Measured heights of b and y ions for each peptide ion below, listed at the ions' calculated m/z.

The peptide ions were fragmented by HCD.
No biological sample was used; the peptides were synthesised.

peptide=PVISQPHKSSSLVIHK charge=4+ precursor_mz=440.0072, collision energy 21
724.404 | 130 y13(2+)
680.888 | 90 y12(2+)
631.349 | 210 b12(2+)
622.356 | 100 b6
616.859 | 150 y11(2+)
609.408 | 30 y5
574.807 | 90 b11(2+)
553.990 | 200 y15(3+)
537.639 | 110 b15(3+)
525.303 | 20 b5
520.967 | 750 y14(3+)
499.803 | 30 y9(2+)
496.324 | 340 y4
483.272 | 20 y13(3+)
454.258 | 100 b13(3+)
435.756 | 1000 y8(2+)
421.235 | 160 b12(3+)
411.575 | 50 y11(3+)
397.256 | 360 y3
310.213 | 30 b3
305.208 | 20 y5(2+)
284.172 | 80 y2
248.666 | 90 y4(2+)
199.132 | 30 y3(2+)
197.128 | 220 b2
147.113 | 50 y1

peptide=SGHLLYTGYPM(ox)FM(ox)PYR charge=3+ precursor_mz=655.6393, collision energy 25
992.484 | 290 b9
973.427 | 300 y7
876.374 | 50 y6
829.420 | 240 b8
772.399 | 30 b7
729.339 | 90 y5
671.351 | 50 b6
618.790 | 20 b11(2+)
582.270 | 30 y4
568.749 | 40 y8(2+)
545.272 | 10 b10(2+)
508.288 | 60 b5
496.745 | 20 b9(2+)
487.217 | 1000 y7(2+)
435.235 | 90 y3
415.214 | 20 b8(2+)
395.204 | 40 b4
282.120 | 20 b3
175.119 | 20 y1

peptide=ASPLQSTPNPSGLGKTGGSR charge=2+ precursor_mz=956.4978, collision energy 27
1415.724 | 250 y15
1328.692 | 167 y14
1227.644 | 917 y13
1016.548 | 250 y11
877.463 | 1000 y18(2+)
772.395 | 167 y16(2+)
685.352 | 83 b7
662.358 | 83 y7
497.272 | 167 b5
477.242 | 83 y5

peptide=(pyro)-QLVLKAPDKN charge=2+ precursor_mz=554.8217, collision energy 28
976.583 | 190 b9
884.520 | 40 y8
848.488 | 400 b8
785.452 | 360 y7
733.461 | 50 b7
672.367 | 690 y6
636.408 | 770 b6
565.371 | 120 b5
544.273 | 1000 y5
499.306 | 10 y9(2+)
488.795 | 30 b9(2+)
473.235 | 710 y4
442.764 | 240 y8(2+)
437.276 | 240 b4
393.229 | 320 y7(2+)
376.183 | 60 y3
336.687 | 130 y6(2+)
324.192 | 700 b3
261.156 | 320 y2
225.123 | 50 b2
133.061 | 450 y1

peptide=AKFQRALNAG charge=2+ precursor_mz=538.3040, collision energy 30
929.532 | 80 b8
876.469 | 1000 y8
815.489 | 190 b7
729.400 | 230 y7
702.405 | 70 b6
631.367 | 40 b5
601.342 | 90 y6
502.785 | 290 y9(2+)
500.788 | 300 b9(2+)
475.266 | 10 b4
465.269 | 400 b8(2+)
438.738 | 20 y8(2+)
408.248 | 90 b7(2+)
374.203 | 10 y4
351.706 | 20 b6(2+)
347.208 | 90 b3
261.119 | 120 y3
200.139 | 380 b2
147.076 | 100 y2

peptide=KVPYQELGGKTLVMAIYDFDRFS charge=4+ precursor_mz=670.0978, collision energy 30
1133.526 | 40 y9
1100.610 | 30 b10
1062.489 | 100 y8
972.515 | 40 b9
949.405 | 950 y7
864.990 | 320 b16(2+)
858.472 | 140 b7
809.091 | 60 b21(3+)
808.447 | 800 b15(2+)
786.342 | 1000 y6
772.929 | 380 b14(2+)
745.388 | 130 b6
707.409 | 470 b13(2+)
671.315 | 860 y5
657.874 | 110 b12(2+)
616.345 | 80 b5
601.332 | 30 b11(2+)
539.301 | 30 b15(3+)
531.748 | 30 y8(2+)
524.246 | 280 y4
488.287 | 40 b4
475.206 | 200 y7(2+)
429.740 | 20 b7(2+)
409.219 | 130 y3
373.198 | 30 b6(2+)
336.161 | 50 y5(2+)
253.118 | 60 y2
228.171 | 270 b2
106.050 | 100 y1

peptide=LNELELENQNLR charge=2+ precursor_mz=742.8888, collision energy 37
1371.686 | 30 y11
1257.643 | 190 y10
1128.601 | 340 y9
1015.517 | 680 y8
886.474 | 710 y7
773.390 | 540 y6
644.347 | 540 y5
599.304 | 60 b5
530.305 | 140 y4
470.261 | 60 b4
402.246 | 150 y3
357.177 | 820 b3
288.203 | 130 y2
228.134 | 1000 b2
175.119 | 330 y1

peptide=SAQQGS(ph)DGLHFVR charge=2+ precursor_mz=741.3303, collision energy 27
1067.467 | 650 y9
1061.405 | 260 b10
843.447 | 400 y7
728.420 | 740 y6
671.399 | 230 y5
654.274 | 260 b12(2+)
558.315 | 1000 y4
472.215 | 200 b5
421.256 | 820 y3
415.194 | 380 b4
287.135 | 430 b3
274.187 | 400 y2
175.119 | 950 y1
159.076 | 510 b2

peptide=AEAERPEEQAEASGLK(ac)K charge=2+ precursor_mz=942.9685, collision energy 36
1568.719 | 270 b15
1455.635 | 280 b14
1398.613 | 130 b13
1328.669 | 50 y12
1311.581 | 160 b12
1240.544 | 360 b11
1111.501 | 200 b10
1040.464 | 190 b9
912.406 | 160 b8
783.363 | 80 b7
645.393 | 70 y6
620.776 | 150 b11(2+)
574.356 | 160 y5
557.268 | 230 b5
556.254 | 80 b10(2+)
520.736 | 70 b9(2+)
487.324 | 150 y4
430.302 | 80 y3
317.218 | 1000 y2
201.087 | 210 b2
147.113 | 160 y1

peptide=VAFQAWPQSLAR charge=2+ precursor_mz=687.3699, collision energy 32
1203.627 | 50 y10
1056.558 | 110 y9
928.500 | 390 y8
857.463 | 380 y7
703.356 | 20 b6
671.383 | 1000 y6
574.331 | 30 y5
517.277 | 50 b5
446.272 | 30 y4
429.235 | 20 y7(2+)
359.240 | 10 y3
336.195 | 40 y6(2+)
318.181 | 40 b3
246.156 | 30 y2
175.119 | 50 y1
171.113 | 110 b2

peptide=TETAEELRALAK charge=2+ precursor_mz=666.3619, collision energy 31
1185.611 | 350 b11
1114.574 | 340 b10
1101.626 | 1000 y10
1000.579 | 560 y9
929.541 | 510 y8
800.499 | 380 y7
774.352 | 40 b7
671.456 | 280 y6
661.268 | 30 b6
615.838 | 210 y11(2+)
558.372 | 150 y5
551.317 | 930 y10(2+)
532.225 | 30 b5
501.249 | 110 b9(2+)
500.793 | 120 y9(2+)
465.730 | 60 b8(2+)
465.274 | 90 y8(2+)
403.182 | 50 b4
402.271 | 70 y4
332.145 | 270 b3
331.234 | 60 y3
231.098 | 920 b2
218.150 | 420 y2
147.113 | 410 y1

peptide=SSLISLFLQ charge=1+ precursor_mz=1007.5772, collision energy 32
861.508 | 58 b8
833.513 | 19 y7
748.424 | 289 b7
720.429 | 154 y6
607.345 | 192 y5
601.356 | 365 b6
520.313 | 250 y4
488.271 | 673 b5
407.229 | 385 y3
401.239 | 654 b4
288.155 | 904 b3
260.160 | 1000 y2
175.071 | 58 b2
147.076 | 846 y1